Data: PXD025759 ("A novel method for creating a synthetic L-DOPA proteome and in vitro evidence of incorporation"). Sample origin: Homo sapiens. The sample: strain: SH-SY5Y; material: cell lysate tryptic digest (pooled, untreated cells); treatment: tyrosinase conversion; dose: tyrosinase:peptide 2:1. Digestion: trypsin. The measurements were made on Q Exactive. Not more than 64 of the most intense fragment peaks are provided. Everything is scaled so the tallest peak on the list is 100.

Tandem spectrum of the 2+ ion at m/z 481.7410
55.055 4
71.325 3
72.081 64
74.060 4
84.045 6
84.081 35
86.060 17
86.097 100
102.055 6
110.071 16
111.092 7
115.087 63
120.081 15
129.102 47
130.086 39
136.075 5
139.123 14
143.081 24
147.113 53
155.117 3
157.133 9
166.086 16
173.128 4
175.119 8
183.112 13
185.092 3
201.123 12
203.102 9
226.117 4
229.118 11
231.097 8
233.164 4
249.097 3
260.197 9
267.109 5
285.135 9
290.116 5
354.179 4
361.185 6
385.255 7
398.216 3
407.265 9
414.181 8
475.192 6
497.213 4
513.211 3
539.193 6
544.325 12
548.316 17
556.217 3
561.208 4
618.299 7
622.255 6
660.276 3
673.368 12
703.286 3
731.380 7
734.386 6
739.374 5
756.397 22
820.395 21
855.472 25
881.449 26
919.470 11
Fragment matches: 147.113 y1 +K; 260.197 y2 +I; 407.265 y3 +F; 544.325 y4 +H; 673.368 y5 +E; 820.395 y6 +M[Oxidation]; 143.081 b1 +[Carbamyl]-V; 290.116 b2 +M[Oxidation]; 556.217 b4 +EH; 703.286 b5 +F; 129.102 y1-H2O; 130.086 y1-NH3; 226.117 b2-CH4SO; 115.087 a1; 249.097 int(EH-H2O); 267.109 int(EH); 285.135 int(HF); 398.216 int(HFI); 561.208 int(M[Oxidation]EHF); 72.081 V immonium; 84.045 E-H2O immonium; 84.081 K-NH3 immonium; 86.097 L/I immonium; 102.055 E immonium; 110.071 H immonium; 120.081 F immonium
Suggested sequence: [Carbamyl]-VM[Oxidation]EHFIK
Certainty: 85%
Not ruled out: something else [15%]
PTMs: carbamylation on the N-terminus and oxidation on M2 | Elemental formula: C43H67N11O12S | Theoretical neutral mass: 961.4691 Da | Intensity explained: 63% | Backbone bonds with an ion: 6 of 6 | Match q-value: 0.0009